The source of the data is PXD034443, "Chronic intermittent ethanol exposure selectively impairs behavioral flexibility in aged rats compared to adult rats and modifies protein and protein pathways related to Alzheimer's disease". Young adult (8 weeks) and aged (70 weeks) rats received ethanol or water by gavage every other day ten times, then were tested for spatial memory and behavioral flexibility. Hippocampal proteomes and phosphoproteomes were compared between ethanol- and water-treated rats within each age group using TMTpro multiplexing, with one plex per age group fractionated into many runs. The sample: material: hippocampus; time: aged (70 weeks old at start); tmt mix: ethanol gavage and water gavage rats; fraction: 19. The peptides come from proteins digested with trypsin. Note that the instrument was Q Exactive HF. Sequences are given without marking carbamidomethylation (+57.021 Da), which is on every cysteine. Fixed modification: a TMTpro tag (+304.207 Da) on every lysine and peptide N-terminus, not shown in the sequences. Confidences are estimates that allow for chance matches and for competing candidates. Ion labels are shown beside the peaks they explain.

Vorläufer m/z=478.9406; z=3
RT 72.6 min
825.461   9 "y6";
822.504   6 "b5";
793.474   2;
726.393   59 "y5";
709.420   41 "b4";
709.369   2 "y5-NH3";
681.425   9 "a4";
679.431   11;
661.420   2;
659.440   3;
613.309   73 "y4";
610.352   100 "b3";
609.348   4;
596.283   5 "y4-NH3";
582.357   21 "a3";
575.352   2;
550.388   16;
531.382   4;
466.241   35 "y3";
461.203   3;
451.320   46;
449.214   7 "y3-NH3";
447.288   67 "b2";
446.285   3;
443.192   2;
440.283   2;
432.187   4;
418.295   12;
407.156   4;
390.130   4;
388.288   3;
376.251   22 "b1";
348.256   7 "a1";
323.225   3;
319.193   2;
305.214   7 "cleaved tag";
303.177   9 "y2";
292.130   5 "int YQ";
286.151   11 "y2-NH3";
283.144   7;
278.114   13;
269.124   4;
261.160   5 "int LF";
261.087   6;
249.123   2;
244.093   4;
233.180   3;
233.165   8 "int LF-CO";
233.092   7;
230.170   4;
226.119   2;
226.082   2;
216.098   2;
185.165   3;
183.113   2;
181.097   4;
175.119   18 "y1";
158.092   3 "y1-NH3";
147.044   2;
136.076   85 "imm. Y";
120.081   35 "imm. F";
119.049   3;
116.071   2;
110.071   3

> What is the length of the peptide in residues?
Number of residues: 9.

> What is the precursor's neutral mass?
It is 1433.800 Da, since (m/z − 1.00728) × 3 gives that value.

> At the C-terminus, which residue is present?
Arginine (R).

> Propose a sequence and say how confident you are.
AAYVLFYQR (99%)

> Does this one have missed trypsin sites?
No missed sites.

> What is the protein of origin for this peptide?
Ubiquitin carboxyl-terminal hydrolase 11 (Usp11, Q5D006), residues 880 to 888; number of other genes with the same peptide: 3.

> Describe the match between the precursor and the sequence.
Since the calculated m/z is 478.9403, the error works out to +0.6 ppm.